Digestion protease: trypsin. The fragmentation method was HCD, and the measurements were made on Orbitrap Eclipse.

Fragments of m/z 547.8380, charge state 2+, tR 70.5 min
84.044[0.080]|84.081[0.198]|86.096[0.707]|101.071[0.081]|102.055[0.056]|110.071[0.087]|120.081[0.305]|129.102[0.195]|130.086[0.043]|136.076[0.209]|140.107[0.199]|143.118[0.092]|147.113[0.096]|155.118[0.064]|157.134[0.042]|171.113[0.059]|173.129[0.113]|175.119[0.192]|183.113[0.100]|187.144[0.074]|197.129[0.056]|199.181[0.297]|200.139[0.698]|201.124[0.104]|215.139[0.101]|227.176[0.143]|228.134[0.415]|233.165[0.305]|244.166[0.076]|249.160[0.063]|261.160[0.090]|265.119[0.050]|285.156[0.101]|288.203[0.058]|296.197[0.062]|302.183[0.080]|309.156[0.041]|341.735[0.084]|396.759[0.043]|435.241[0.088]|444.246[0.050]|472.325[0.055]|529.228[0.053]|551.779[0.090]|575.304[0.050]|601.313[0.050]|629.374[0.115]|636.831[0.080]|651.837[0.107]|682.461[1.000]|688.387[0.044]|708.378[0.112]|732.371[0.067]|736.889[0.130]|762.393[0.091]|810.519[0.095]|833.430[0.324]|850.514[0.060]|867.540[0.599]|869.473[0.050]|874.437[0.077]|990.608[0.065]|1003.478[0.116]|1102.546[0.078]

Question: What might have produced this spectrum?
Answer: NLGQPIK[Propionyl]IR
Reliability: 90%

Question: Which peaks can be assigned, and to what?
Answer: y1 175.119; y2 288.203; y3 472.325; y5 682.461; y5++ 341.735; y6 810.519; y7 867.540; b2 228.134; b3 285.156; y7-NH3 850.514; a2 200.139; int LG-CO 143.118; int LG 171.113; immonium Q-NH3 84.044; immonium L/I 86.096; immonium Q 101.071

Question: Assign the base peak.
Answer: The signal at m/z 682.461 is annotated y5: the last 5 residues (PIKIR), charge 1+.